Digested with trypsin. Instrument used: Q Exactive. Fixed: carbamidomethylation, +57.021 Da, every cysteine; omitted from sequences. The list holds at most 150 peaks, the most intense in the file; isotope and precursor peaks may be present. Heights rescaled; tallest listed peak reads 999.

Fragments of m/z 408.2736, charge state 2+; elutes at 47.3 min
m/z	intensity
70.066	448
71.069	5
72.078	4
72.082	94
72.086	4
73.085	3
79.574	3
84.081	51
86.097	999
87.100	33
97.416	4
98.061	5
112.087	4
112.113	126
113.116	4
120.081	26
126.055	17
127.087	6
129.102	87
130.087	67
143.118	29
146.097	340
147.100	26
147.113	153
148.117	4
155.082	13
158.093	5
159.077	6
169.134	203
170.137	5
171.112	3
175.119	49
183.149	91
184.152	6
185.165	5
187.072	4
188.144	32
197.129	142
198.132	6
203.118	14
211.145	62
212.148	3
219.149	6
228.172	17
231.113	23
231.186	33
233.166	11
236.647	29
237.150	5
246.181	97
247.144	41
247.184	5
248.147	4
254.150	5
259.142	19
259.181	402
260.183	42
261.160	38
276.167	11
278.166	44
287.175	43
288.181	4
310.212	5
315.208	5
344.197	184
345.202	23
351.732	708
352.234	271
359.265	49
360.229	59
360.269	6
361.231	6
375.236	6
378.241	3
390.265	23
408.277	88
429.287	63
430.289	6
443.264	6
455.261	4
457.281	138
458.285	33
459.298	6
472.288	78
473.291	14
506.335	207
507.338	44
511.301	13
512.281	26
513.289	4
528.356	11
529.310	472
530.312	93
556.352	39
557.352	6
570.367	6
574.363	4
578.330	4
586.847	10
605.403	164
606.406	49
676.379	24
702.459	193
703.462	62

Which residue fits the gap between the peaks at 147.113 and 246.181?
A residue mass of 99.068, that of valine (V), matches the observed gap of 99.068.

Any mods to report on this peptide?
No.

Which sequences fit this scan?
{"LPVFIVK": 0.99}

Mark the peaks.
ion	m/z
y1	147.113
y2	246.181
y3	359.265
y4	506.335
y5	605.403
y6	702.459
y6 2+	351.732
b2	211.145
b3	310.212
b4	457.281
b5	570.367
y1-H2O	129.102
y1-NH3	130.087
y2-H2O	228.172
a2	183.149
a4	429.287
p 2+	408.277
int(PV-CO)	169.134
int(PV)	197.129
int(VF-CO)	219.149
int(FI-CO)	233.166
int(VF)	247.144
int(FI)	261.160
int(PVF)	344.197
int(VFI)	360.229
int(VFIV)	459.298
int(PVFIV)	556.352
imm. P	70.066
imm. V	72.082
imm. K-NH3	84.081
imm. L/I	86.097
imm. F	120.081
imm. P M+1	71.069
imm. V M+1	73.085
imm. L/I M+1	87.100
y1 M+1	148.117
int(PV-CO) M+1	170.137
a2 M+1	184.152
int(PV) M+1	198.132
b2 M+1	212.148
y2 M+1	247.184
int(VF) M+1	248.147
int(PVF) M+1	345.202
y6 2+ M+1	352.234
y3 M+1	360.269
int(VFI) M+1	361.231
a4 M+1	430.289
b4 M+1	458.285
y4 M+1	507.338
int(PVFIV) M+1	557.352
y5 M+1	606.406
y6 M+1	703.462